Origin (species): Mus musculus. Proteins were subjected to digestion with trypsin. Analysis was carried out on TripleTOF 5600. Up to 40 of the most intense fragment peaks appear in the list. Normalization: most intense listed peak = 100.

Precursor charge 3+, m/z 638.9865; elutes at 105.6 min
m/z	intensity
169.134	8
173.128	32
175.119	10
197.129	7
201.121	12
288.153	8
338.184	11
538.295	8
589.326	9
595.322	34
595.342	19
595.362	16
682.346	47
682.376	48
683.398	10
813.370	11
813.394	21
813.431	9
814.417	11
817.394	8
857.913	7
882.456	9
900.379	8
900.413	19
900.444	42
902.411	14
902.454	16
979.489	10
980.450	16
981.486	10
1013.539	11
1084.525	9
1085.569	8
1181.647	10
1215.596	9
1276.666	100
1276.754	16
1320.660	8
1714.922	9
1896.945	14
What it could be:
* SLSSSSQGPALSMSGSLYR: secure, 99%
Modifications: none; Monoisotopic mass: 1913.9153 Da; Precursor error: +11.7 ppm; Neutral mass: 1913.938 Da; Order not fixed by the main ion series: S1-L2, S4-P9, S16-L17
Fragment assignments: 173.128 -> a2; 175.119 -> y1; 201.121 -> b2; 288.153 -> b3; 338.184 -> y2; 538.295 -> y4; 595.322 -> y5; 682.346 -> y6; 813.370 -> b9-H2O; 813.394 -> y7; 814.417 -> y16++; 857.913 -> y17++; 900.413 -> y8; 902.411 -> b10; 1013.539 -> y9; 1084.525 -> y10; 1215.596 -> b13-H2O; 1320.660 -> b14